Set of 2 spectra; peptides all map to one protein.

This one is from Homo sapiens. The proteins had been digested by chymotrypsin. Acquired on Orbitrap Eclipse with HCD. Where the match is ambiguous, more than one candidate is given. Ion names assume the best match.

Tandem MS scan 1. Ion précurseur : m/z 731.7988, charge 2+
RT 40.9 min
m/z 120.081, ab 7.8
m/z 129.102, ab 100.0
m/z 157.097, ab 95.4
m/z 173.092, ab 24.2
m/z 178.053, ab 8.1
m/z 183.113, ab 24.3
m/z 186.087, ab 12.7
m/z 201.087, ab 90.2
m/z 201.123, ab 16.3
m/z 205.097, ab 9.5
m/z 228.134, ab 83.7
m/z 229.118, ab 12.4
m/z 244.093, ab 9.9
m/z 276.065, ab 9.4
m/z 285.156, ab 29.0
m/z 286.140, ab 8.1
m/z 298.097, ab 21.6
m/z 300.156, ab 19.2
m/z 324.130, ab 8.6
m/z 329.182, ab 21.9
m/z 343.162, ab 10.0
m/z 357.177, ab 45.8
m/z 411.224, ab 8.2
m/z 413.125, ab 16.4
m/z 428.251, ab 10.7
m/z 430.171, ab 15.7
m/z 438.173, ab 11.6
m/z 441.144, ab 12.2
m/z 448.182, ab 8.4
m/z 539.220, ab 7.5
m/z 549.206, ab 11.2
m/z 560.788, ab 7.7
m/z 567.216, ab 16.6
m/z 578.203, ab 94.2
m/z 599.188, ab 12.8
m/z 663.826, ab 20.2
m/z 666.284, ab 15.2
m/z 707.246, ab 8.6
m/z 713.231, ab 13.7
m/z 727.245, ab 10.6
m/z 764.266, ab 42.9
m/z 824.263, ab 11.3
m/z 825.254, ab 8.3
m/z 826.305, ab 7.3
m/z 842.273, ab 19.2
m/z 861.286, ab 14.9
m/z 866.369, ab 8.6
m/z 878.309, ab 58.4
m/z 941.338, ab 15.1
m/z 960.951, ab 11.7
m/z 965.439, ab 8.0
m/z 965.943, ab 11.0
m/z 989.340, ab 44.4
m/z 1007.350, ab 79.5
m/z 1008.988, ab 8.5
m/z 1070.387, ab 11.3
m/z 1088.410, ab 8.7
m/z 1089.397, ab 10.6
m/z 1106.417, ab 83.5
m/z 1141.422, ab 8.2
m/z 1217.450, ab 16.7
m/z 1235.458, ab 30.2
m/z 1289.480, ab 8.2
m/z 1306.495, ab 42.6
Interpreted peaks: imm F at 120.08, a2 at 129.10, b2 at 157.10, internal AE-CO at 173.09, internal AE at 201.09, internal EV-CO at 201.12, b3 at 228.13, internal EV at 229.12, internal EN at 244.09, internal C(cam)D at 276.07, internal HC(cam) at 298.10, internal VAE at 300.16, internal GEH at 324.13, a4 at 329.18, internal VEN at 343.16, b4 at 357.18, internal HC(cam)D at 413.13, internal NGEH at 438.17, y3 at 441.14, y4 at 578.20, y5 at 707.25, y6 at 764.27, y7-NH3 at 861.29, y7 at 878.31, y8-H2O at 989.34, y8 at 1007.35, y9-H2O at 1088.41, y9-NH3 at 1089.40, y9 at 1106.42, y10-H2O at 1217.45, y10 at 1235.46, y11-NH3 at 1289.48, y11 at 1306.50
Candidate: GVAEVENGEHC(cam)DF
Confidence: 0.99

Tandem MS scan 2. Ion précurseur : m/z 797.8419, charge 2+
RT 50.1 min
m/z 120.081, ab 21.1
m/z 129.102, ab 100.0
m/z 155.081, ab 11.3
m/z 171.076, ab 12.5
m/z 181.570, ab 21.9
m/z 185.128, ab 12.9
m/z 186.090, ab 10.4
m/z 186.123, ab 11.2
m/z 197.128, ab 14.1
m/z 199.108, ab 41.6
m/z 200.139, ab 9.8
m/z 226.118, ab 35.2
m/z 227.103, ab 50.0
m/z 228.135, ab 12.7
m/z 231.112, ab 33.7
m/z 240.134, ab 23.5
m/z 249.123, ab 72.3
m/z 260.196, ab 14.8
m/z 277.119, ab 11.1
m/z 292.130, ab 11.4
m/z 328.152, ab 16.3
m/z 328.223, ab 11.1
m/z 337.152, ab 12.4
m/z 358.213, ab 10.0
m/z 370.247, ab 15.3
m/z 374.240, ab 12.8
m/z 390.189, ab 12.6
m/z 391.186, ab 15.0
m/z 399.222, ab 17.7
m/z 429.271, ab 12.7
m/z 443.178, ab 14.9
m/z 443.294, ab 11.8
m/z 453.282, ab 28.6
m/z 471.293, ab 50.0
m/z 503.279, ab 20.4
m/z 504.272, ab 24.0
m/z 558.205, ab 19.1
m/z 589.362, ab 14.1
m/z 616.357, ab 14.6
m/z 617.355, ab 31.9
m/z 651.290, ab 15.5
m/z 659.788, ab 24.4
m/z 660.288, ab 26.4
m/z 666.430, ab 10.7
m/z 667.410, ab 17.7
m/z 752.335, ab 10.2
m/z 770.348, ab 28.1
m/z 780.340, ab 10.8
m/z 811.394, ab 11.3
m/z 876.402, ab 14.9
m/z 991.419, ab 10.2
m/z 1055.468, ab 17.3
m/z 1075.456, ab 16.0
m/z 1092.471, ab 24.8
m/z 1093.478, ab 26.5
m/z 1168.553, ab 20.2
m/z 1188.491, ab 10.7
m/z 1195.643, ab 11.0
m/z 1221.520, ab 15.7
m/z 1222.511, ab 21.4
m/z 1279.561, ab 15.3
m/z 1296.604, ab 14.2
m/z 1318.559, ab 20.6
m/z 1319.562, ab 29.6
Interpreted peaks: imm F at 120.08, a2 at 249.12, y2 at 260.20, b2 at 277.12, internal PET at 328.15, y3 at 374.24, internal PETD at 443.18, y4 at 503.28, internal PETDD at 558.21, y11^2 at 659.79, y11^2 13C at 660.29, y7 at 876.40, y8 at 991.42, y9-NH3 at 1075.46, y9 at 1092.47, y9 13C at 1093.48, y10 at 1221.52, y11 at 1318.56, y11 13C at 1319.56
Candidate: EFPETDDEEENKL
Confidence: 0.99

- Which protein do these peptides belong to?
  Septin-7 (SEPTIN7, Q16181).

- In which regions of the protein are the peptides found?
  EFPETDDEEENKL (224-236), GVAEVENGEHCDF (270-282).

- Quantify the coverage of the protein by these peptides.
  Residues covered: 26; residues in the protein: 437; coverage: 6%.